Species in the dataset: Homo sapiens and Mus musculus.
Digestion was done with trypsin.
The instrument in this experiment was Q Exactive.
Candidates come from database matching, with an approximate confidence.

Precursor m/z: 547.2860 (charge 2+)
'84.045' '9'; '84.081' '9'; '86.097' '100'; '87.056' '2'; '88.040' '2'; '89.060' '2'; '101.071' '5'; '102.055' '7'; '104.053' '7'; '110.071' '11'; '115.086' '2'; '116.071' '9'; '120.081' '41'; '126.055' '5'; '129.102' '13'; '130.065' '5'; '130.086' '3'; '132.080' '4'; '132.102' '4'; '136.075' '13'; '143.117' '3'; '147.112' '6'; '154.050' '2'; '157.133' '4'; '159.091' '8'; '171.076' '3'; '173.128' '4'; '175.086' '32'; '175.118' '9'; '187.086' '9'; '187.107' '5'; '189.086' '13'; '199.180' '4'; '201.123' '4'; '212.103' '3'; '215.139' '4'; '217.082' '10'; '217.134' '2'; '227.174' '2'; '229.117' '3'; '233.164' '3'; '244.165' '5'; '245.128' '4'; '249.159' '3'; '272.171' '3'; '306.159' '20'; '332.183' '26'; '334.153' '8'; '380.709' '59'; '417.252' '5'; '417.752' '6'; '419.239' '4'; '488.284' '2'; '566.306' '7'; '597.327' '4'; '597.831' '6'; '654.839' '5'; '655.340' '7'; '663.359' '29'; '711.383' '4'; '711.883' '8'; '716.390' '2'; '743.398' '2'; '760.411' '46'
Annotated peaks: 175.118 y1 | 272.171 y2 | 419.239 y3 | 566.306 y4 | 663.359 y5 | 332.183 y5^2 | 760.411 y6 | 380.709 y6^2 | 334.153 b2 | 306.159 a2 | 217.134 int PF-28 | 245.128 int PF | 120.081 imm. F | 159.091 imm. W
First choice: FWPPFFPR [firm, 99%]
PTMs: none; Calculated monoisotopic mass: 1092.5545 Da; Backbone bonds with an ion: 6 of 7; Source protein: Protein phosphatase 1 regulatory subunit 15B (PPP1R15B, Q5SWA1); Position in protein: 20-27; Species: Homo sapiens; Residues whose order the peaks leave open: F1-W2